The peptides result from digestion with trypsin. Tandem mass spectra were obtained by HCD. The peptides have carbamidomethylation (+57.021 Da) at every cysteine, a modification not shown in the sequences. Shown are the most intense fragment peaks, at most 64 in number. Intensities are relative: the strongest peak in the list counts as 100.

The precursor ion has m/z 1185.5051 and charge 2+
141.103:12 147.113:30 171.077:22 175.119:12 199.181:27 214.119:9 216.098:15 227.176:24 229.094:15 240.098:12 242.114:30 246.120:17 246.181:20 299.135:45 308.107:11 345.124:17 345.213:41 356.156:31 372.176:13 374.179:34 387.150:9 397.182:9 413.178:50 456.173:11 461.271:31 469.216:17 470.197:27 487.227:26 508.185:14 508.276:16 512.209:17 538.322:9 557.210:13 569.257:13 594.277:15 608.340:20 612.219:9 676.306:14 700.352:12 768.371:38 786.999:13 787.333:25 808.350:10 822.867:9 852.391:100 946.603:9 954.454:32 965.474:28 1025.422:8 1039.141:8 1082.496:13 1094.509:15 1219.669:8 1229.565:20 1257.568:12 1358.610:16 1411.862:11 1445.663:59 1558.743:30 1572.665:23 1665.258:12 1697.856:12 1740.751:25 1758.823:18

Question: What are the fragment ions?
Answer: 147.11 -> y1, 246.18 -> y2, 461.27 -> y4, 608.34 -> y5, 768.37 -> y6, 954.45 -> y7, 1082.50 -> y8, 1229.57 -> y9, 171.08 -> b2, 242.11 -> b3, 299.14 -> b4, 356.16 -> b5, 413.18 -> b6, 470.20 -> b7, 612.22 -> b8-18, 214.12 -> a3, 229.09 -> GGN internal, 397.18 -> PAGGN internal, 512.21 -> PAGGND internal

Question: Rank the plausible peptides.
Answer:
- [Acetyl]-AGAGGGGCPAGGNDFQWCFSQVK (almost certain)

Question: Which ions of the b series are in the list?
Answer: b2, b3, b4, b5, b6 and b7.

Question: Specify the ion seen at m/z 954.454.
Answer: m/z 954.454 is y7: the last 7 residues (WCFSQVK), charge 1+.